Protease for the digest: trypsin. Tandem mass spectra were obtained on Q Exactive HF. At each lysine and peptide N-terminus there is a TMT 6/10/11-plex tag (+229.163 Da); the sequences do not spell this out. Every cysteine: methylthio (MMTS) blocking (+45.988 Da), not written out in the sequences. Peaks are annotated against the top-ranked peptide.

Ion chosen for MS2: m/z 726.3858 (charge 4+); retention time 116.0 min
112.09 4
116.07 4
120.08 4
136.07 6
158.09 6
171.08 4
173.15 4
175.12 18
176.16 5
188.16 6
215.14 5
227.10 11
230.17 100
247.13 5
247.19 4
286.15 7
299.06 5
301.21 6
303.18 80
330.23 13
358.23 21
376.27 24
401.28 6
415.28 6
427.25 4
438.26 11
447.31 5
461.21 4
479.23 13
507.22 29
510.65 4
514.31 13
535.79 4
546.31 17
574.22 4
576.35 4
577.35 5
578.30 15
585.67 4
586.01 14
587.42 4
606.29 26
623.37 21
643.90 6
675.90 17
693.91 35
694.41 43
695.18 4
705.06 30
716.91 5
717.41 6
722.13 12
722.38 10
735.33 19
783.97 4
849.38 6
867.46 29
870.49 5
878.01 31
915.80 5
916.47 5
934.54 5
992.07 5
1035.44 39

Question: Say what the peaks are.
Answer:
175.12,y1 +R
303.18,y2 +Q
878.01,y11++
585.67,y11+++
934.54,y12++ +L
623.37,y12+++
992.07,y13++ +D
358.23,b1 +Q
507.22,b2 +C
606.29,b3 +V
735.33,b4 +E
849.38,b5 +N
1035.44,b7 +AD
867.46,b17+++
158.09,y1-NH3
286.15,y2-NH3
330.23,a1
479.23,a2
578.30,a3
722.13,p-NH3++++
227.10,internal-PE
112.09,immonium R-NH3
230.17,whole tag
722.38,p-NH3++++ 13C

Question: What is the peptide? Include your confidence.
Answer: QCVENADLPEGEKKPIDQR [0.99]

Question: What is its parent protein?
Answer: 26S proteasome non-ATPase regulatory subunit 1 (Psmd1, Q3TXS7, Mus musculus), residues 111 to 129; the same sequence is also encoded elsewhere (other genes: 1).

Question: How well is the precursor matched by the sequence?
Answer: We calculate m/z 726.3897, so the error is -5.4 ppm.